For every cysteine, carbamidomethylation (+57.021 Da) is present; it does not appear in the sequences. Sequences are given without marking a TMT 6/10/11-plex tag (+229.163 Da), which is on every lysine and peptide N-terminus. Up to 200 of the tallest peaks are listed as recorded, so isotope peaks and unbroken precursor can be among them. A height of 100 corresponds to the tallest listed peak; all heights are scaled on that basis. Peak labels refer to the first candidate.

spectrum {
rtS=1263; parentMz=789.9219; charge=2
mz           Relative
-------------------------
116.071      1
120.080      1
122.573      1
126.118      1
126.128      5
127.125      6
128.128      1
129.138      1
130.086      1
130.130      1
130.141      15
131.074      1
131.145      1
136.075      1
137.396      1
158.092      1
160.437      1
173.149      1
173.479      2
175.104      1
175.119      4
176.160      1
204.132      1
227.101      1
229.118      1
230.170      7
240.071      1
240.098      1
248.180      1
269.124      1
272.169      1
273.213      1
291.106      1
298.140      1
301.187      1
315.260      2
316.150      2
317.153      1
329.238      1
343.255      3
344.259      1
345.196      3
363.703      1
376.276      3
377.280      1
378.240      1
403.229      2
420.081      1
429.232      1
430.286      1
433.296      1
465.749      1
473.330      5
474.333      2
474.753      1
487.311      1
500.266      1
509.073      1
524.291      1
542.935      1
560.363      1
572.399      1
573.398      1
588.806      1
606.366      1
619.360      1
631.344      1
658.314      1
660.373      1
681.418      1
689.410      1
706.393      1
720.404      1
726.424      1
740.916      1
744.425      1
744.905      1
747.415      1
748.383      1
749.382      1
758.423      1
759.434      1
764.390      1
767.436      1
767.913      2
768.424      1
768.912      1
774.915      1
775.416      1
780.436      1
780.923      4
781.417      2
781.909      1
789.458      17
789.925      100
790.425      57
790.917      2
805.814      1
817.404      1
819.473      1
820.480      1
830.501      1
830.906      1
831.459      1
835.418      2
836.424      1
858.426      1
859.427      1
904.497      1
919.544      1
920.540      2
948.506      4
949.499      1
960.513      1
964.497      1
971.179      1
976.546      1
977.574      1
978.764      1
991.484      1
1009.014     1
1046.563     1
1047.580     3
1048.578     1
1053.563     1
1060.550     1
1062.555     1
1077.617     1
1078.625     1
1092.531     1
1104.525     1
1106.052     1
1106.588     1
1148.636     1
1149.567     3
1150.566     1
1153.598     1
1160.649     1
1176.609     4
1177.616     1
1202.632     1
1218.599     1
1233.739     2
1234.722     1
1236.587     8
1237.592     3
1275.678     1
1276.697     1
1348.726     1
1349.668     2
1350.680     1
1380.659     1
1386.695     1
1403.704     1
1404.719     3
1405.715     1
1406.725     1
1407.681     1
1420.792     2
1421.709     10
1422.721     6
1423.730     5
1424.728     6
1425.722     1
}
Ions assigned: 126.12 tag reporter | 126.13 tag reporter | 127.13 tag reporter | 128.13 tag reporter | 129.14 tag reporter | 130.13 tag reporter | 130.14 tag reporter | 131.15 tag reporter | 158.09 y1-NH3 | 175.12 y1 | 230.17 tag ion | 315.26 a1 | 343.26 b1 | 344.26 b1 iso1 | 403.23 y3 | 429.23 SLVE internal | 430.29 b2 | 487.31 b3 | 631.34 y5 | 726.42 y6-H2O | 744.43 y6 | 748.38 b5 | 749.38 b5 iso1 | 780.92 precursor-H2O++ | 789.93 precursor++ | 790.43 precursor++ iso1 | 817.40 b6-H2O | 831.46 y7 | 835.42 b6 | 836.42 b6 iso1 | 948.51 b7 | 991.48 y8 | 1047.58 b8 | 1048.58 b8 iso1 | 1092.53 y9 | 1149.57 y10 | 1150.57 y10 iso1 | 1176.61 b9 | 1177.62 b9 iso1 | 1218.60 y11-H2O | 1236.59 y11 | 1237.59 y11 iso1 | 1275.68 b10 | 1386.70 b11-H2O | 1404.72 b11 | 1405.72 b11 iso1 | 1406.73 b11 iso2
Ranking:
1. LSGTCSLVEVER: 99%
Formula: C63[13C]4H116N17[15N]O23S; Calculated monoisotopic mass: 1577.8286 Da; Mass error: +0.4 ppm; Bonds covered: 11 of 11; Observed mass: 1577.829 Da; Order not shown by the fragments: none

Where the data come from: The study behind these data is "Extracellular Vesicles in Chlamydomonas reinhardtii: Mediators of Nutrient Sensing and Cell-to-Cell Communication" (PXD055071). Sampled organism(s): Chlamydomonas reinhardtii. Conditions of this sample: material: extracellular vesicles from culture medium. The sample was digested using trypsin. The measurements used Orbitrap Fusion as the mass spectrometer and HCD for fragmentation.